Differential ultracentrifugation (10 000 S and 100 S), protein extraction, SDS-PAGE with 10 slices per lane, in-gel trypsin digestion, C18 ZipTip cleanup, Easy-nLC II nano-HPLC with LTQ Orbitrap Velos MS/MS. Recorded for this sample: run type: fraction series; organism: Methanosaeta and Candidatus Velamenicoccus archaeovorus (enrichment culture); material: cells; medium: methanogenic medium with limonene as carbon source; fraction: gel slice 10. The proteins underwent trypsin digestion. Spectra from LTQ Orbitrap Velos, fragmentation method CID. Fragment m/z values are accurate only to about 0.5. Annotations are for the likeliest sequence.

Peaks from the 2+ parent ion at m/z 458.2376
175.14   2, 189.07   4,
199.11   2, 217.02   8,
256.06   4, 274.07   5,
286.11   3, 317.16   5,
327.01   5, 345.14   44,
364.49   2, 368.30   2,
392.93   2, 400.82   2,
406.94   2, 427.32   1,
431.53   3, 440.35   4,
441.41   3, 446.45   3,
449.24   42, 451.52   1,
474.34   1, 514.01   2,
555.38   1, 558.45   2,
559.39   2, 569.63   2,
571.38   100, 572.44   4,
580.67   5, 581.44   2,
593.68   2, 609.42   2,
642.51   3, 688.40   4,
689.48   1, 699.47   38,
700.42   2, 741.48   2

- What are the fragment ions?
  {"a2": 189.07, "b2": 217.02, "b3-H2O": 256.06, "b3": 274.07, "a4": 317.16, "b4": 345.14, "precursor-H2O^2": 449.24, "y4": 571.38, "y4 isotope": 572.44, "y5": 642.51, "y6": 699.47, "y6 isotope": 700.42}

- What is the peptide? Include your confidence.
  DTGAPLWR (confidence 99%)